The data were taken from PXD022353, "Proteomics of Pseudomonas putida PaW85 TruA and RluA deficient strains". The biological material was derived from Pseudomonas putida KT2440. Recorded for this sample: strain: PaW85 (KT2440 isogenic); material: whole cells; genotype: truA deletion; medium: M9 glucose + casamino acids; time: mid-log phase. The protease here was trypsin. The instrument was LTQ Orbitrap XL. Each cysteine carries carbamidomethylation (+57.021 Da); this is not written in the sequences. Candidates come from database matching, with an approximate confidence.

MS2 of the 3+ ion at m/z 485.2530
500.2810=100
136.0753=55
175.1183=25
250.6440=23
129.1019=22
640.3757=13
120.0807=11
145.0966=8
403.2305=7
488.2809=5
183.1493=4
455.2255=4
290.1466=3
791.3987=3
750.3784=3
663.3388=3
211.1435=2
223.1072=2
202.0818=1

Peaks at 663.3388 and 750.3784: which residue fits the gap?
The gap amounts to 87.0396; the matching residue is serine (S) at residue mass 87.0320.

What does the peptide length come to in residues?
Peptide length = 12 residues.

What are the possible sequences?
IKNSFNSYPLDR - very high, 99%

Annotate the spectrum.
immonium F = 120.08, immonium Y = 136.08, y1 = 175.12, internal-PL-CO = 183.15, internal-NS = 202.08, internal-PL = 211.14, y4++ = 250.64, y2 = 290.15, y3 = 403.23, y4 = 500.28, y5 = 663.34, y6 = 750.38, b7 = 791.40

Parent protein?
Histidinol-phosphate aminotransferase (hisC, Q88P86), residues 235 to 246.

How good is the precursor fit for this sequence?
The error is +0.7 ppm, given a calculated m/z of 485.2527.